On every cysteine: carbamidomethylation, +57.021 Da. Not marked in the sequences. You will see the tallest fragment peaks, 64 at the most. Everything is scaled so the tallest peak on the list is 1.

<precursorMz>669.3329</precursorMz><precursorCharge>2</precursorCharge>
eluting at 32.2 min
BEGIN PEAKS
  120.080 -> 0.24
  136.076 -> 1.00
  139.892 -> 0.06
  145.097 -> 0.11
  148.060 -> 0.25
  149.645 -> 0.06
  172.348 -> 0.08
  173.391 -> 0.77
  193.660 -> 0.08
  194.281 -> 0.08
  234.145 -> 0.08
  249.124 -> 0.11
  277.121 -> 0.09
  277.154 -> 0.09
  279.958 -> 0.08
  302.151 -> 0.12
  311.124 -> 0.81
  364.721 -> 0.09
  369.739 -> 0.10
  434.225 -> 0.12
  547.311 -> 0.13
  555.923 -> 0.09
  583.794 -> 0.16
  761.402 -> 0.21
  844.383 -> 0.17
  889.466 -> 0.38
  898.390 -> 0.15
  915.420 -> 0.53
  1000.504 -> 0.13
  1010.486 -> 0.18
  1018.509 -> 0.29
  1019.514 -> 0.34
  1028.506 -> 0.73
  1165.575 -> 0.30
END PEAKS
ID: ATFEQDVIEASK [confident]
Modified residues: none; Theoretical neutral mass: 1336.6511 Da; Matched intensity: 30%; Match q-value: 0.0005; Termini: one end was not made by the enzyme; Order taken from the database: A1-T2, D6-V7, E9-A10, S11-K12
Assigned peaks: 120.080: immonium F, 145.097: a2, 234.145: y2, 302.151: b3-18, 434.225: y4, 547.311: y5, 761.402: y7, 889.466: y8, 1000.504: y9-18, 1018.509: y9, 1019.514: y9 M+1, 1165.575: y10

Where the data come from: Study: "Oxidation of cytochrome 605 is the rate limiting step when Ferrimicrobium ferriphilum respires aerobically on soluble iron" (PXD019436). The sample derives from Ferrimicrobium acidiphilum DSM 19497. Sample conditions: run type: fraction series; strain: DSM 19497; material: cells; fraction: basic reverse phase fraction 04. Protease for the digest: trypsin. MS2 spectra: HCD, acquired on Orbitrap Fusion.